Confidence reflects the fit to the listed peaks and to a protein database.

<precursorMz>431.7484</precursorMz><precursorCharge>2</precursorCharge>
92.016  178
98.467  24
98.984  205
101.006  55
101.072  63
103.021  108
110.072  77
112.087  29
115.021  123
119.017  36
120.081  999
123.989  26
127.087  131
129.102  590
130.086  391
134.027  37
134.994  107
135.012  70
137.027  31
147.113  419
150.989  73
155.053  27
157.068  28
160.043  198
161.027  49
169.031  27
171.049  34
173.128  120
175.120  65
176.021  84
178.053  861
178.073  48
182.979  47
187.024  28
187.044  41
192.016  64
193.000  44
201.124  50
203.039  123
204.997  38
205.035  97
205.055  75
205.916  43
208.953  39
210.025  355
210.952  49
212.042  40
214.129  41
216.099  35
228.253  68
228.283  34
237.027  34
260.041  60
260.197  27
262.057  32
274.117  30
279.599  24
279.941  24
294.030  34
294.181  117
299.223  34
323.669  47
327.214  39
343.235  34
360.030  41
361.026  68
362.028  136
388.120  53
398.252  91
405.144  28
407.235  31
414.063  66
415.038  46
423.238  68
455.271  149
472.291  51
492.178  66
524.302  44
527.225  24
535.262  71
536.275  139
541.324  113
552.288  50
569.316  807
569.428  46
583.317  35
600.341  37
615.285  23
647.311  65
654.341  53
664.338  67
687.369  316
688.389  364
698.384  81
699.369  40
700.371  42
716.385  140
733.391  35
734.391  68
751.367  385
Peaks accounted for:
y1 +K 147.113
y2 +F 294.181
b1 +(cam)-R 214.129
b2 +L 327.214
b3 +A 398.252
b4 +G 455.271
b5 +N 569.316
b6 +F 716.385
y1-H2O 129.102
y1-NH3 130.086
b5-NH3 552.288
a5 541.324
a6 688.389
precursor-NH3^2 423.238
imm. R-NH3 112.087
imm. F 120.081
Peptide: (cam)-RLAGNFK
Certainty: 80%
Other candidates: none
Observed mass: 861.482 Da

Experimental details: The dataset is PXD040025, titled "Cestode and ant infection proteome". The sample was sourced from Temnothorax nylanderi. Protein cleavage by trypsin. Data were collected with HCD fragmentation on Q Exactive HF.